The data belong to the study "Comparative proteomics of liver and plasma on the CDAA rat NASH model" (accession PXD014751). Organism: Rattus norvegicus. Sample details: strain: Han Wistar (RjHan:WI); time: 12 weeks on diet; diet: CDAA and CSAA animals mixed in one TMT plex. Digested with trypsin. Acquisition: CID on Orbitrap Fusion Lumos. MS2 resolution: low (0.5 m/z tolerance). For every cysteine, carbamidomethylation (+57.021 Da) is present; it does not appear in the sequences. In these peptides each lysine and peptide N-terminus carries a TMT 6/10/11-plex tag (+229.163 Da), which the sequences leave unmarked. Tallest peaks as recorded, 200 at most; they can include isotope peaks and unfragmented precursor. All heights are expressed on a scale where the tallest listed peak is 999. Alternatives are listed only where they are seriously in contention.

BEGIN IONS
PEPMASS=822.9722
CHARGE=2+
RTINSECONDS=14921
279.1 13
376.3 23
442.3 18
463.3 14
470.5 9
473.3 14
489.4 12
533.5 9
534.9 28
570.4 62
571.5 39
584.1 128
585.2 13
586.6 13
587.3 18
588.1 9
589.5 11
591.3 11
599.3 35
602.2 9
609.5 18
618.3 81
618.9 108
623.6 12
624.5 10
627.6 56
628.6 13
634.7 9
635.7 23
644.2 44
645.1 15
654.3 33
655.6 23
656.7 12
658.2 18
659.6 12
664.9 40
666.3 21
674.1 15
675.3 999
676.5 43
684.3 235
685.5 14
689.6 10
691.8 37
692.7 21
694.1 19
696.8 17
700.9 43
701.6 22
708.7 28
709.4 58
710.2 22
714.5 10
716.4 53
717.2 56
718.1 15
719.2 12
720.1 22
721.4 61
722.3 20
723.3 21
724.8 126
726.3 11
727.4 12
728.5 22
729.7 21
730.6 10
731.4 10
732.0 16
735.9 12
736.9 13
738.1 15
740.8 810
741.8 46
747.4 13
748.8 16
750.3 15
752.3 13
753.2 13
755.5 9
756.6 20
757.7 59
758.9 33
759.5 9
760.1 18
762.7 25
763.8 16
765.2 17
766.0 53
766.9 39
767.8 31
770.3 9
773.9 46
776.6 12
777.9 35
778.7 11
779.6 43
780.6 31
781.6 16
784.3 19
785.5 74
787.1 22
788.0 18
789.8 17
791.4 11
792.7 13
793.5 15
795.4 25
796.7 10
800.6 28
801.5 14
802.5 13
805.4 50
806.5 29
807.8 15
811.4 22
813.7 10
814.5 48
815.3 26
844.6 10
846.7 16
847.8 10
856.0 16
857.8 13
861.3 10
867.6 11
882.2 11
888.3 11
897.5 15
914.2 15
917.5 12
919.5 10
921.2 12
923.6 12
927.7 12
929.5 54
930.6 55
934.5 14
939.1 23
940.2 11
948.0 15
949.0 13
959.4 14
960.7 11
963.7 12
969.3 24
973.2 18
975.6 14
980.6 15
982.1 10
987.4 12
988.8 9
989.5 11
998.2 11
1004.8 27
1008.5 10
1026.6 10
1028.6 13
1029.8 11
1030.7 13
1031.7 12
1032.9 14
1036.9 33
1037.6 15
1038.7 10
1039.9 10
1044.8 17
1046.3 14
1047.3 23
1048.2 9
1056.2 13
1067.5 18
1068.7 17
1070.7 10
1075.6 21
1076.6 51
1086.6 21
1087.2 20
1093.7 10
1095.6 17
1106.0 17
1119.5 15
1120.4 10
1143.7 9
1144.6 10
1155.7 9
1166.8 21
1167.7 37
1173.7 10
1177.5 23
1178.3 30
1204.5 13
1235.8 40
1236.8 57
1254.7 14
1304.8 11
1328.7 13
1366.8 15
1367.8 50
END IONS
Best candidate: VLQPVDGEVSILF (55%)
Neutral mass: 1643.930 Da
Labelled peaks: 570.4 -> b(3) | 1075.6 -> y(10) | 1166.8 -> b(9) | 1235.8 -> b(10)-H2O | 1236.8 -> b(10)-NH3